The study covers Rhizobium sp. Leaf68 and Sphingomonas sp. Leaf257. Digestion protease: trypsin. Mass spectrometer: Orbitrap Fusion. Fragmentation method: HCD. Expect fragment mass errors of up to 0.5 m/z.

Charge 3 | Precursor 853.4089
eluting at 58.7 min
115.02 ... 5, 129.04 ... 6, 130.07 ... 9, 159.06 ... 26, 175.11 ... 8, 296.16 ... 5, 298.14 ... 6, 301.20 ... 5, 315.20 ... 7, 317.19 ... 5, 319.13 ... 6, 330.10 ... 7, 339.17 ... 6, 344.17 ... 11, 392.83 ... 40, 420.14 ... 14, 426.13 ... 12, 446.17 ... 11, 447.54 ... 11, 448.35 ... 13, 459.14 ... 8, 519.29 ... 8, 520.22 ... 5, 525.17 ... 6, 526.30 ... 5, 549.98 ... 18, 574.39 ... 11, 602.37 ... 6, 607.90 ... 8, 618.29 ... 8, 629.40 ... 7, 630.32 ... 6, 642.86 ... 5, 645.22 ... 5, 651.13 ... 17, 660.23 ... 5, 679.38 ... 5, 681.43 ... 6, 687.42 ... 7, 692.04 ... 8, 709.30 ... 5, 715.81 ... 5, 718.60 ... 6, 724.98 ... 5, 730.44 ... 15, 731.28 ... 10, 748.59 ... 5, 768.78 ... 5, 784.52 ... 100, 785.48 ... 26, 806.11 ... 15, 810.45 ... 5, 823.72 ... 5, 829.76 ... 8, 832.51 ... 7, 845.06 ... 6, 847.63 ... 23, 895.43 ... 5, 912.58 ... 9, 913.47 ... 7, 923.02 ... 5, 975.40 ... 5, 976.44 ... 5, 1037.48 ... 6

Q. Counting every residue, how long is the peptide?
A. A total of 23 residues.

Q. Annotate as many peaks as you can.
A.
ion	m/z
W immonium	159.06
y1	175.11
y3	317.19
y6++	344.17
y7++	392.83
y4	446.17
y9++	549.98
y5	574.39
y11++	651.13
y6	687.42
y18+++	692.04
y7	784.52
y7 isotope	785.48
y21+++	806.11
y15++	845.06
p-H2O+++	847.63
y8	912.58
y8 isotope	913.47
y16++	923.02

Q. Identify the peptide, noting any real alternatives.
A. AAIDDVERGSEDSDWQPLKEAAR
Confidence in the match: almost certain, 99%

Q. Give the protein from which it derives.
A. Bacteriocin family protein (HKX05_05130, A0A7Y7QYR0, Sphingomonas sanguinis), residues 87 to 109.

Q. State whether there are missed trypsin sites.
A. Count: 2. Location: after R8 and K19.